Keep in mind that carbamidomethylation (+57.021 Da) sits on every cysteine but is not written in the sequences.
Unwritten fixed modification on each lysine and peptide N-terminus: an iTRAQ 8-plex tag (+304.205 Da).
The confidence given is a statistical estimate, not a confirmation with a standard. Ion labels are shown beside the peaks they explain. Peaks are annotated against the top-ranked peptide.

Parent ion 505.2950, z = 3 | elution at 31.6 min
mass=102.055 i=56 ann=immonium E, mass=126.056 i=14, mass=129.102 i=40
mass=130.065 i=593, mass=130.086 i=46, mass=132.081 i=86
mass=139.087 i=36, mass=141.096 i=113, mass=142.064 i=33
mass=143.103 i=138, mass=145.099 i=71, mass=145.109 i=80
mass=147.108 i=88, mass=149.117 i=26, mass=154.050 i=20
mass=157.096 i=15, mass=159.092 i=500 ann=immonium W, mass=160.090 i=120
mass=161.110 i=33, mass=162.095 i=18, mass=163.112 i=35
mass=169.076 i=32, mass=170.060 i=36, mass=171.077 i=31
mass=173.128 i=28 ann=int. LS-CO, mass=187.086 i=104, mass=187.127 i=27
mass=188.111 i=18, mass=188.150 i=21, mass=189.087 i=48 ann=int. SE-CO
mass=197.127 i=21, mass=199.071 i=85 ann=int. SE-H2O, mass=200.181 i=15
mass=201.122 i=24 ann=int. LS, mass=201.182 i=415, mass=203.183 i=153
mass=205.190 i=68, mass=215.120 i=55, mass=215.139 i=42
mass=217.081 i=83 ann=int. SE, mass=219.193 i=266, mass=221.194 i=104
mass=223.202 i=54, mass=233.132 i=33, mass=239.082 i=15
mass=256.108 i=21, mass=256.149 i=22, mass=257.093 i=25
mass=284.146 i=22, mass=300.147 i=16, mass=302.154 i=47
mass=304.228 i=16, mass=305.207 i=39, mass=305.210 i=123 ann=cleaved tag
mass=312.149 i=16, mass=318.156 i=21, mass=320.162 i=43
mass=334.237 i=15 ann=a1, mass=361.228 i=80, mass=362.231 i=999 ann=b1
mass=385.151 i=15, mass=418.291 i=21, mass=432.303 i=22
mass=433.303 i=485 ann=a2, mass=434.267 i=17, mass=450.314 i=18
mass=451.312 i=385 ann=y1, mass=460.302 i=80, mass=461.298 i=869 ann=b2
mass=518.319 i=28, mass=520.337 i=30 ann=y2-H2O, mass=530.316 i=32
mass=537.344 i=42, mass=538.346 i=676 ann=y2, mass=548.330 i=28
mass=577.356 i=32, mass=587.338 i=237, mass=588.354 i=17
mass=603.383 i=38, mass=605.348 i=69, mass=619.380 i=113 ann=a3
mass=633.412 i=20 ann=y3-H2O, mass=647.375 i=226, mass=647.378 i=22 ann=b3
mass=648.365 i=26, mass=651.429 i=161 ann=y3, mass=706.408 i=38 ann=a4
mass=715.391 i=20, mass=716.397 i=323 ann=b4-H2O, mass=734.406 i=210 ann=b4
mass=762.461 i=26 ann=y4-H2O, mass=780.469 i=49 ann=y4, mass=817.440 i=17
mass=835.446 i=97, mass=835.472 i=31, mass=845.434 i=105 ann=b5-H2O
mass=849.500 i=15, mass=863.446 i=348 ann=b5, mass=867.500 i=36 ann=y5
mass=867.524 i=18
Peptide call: GVWSELSK
Match confidence: confident, 99%
Calculated mass: 1512.8762 Da
Bonds covered: 7 of 7
Protein: Cytoplasmic dynein 1 heavy chain 1 (Dync1h1, Q9JHU4)
Neutral mass: 1512.863 Da
Order taken from the database: none

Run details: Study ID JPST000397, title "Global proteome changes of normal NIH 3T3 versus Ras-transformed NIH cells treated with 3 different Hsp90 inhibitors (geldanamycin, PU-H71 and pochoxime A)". The sample originates from Mus musculus. Recorded for this sample: material: cultured fibroblast cells; time: 24 h treatment; medium: DMEM with 10% fetal bovine serum; mixed in run: normal NIH-3T3 and Ras-transformed NIH-3T3 cells treated with vehicle (DMSO), geldanamycin, PU-H71 or pochoxime A. Protease: trypsin. Spectrometer: TripleTOF 5600.